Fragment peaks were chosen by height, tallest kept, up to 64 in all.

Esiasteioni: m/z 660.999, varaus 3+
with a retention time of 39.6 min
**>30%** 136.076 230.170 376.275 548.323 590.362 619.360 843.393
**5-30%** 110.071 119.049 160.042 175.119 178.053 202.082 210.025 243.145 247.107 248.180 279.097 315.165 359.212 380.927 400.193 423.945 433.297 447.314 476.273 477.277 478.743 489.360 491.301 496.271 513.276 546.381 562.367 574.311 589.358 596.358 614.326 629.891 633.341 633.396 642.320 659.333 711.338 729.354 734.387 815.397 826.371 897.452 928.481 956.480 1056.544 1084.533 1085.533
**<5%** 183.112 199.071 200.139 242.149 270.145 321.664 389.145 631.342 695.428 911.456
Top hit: RQDIESNLQYDAGDK(+229.16)
Certainty: 0.99
Close rivals: none
Chemical formula: C80[13C]4H134N23[15N]O31
Calculated mass: 1979.9751 Da
Cleavages seen: 12 of 14
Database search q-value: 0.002
Observed mass: 1979.975 Da
Fragment annotation: 376.275 (y1 +K(+229.16)) | 491.301 (y2 +D) | 548.323 (y3 +G) | 619.360 (y4 +A) | 734.387 (y5 +D) | 897.452 (y6 +Y) | 400.193 (b3 +RQD) | 513.276 (b4 +I) | 642.320 (b5 +E) | 321.664 (b5^2+) | 729.354 (b6 +S) | 843.393 (b7 +N) | 956.480 (b8 +L) | 478.743 (b8^2+) | 1084.533 (b9 +Q) | 711.338 (b6-H2O) | 826.371 (b7-NH3) | 614.326 (a5) | 815.397 (a7) | 928.481 (a8) | 1056.544 (a9) | 202.082 (int(SN)) | 242.149 (int(LQ)) | 279.097 (int(YD)) | 315.165 (int(SNL)) | 136.076 (immonium Y) | 230.170 (tag ion) | 1085.533 (b9 13C)

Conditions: Enzymatic digestion was performed using trypsin.